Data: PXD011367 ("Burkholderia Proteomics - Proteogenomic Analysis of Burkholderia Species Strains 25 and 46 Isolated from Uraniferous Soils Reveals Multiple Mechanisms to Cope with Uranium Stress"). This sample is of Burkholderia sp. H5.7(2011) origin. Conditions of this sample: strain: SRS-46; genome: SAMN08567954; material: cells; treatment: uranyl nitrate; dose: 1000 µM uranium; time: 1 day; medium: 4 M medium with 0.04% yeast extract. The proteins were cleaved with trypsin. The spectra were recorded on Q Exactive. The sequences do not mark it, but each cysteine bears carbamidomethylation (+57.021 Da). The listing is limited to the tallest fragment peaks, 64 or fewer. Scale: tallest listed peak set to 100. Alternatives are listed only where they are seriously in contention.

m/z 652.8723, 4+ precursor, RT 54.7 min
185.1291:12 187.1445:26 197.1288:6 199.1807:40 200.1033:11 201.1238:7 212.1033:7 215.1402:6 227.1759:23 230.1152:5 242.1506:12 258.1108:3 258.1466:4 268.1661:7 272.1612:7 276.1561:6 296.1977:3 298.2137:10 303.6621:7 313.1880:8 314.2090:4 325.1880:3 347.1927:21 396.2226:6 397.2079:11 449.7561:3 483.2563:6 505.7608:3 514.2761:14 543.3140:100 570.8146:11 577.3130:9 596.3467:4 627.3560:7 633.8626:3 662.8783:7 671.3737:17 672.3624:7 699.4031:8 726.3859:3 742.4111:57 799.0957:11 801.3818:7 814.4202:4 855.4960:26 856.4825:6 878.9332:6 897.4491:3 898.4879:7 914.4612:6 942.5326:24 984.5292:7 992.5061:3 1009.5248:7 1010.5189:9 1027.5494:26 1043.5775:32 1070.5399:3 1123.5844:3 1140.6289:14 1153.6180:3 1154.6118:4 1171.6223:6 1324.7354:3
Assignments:
185.1291: IA internal
187.1445: LT-CO internal
197.1288: PV internal
199.1807: a2
200.1033: AQ internal
201.1238: LS internal
212.1033: TQ-H2O internal
215.1402: LT internal
227.1759: b2
230.1152: TQ internal
242.1506: LQ internal
258.1108: QE internal
258.1466: y2-H2O
268.1661: PVA internal
272.1612: y5++
276.1561: y2
296.1977: b3-H2O
298.2137: LIA internal
313.1880: ALQ internal
314.2090: b3
325.1880: QPV internal
347.1927: y3
396.2226: QPVA internal
397.2079: PVAE internal
449.7561: b8++
505.7608: b9-NH3++
514.2761: b9++
543.3140: y5
570.8146: b10++
577.3130: y11-H2O++
627.3560: b11++
633.8626: y12-H2O++
662.8783: b12++
671.3737: y6
699.4031: b6
1009.5248: b9-H2O
1010.5189: b9-NH3
1027.5494: b9
1043.5775: y10
1140.6289: b10
1153.6180: y11-H2O
1154.6118: y11-NH3
1171.6223: y11
1324.7354: b12
Interpretation: LLSVK(carb)DAQELIALQASLTQPVAEK
Match probability: 65%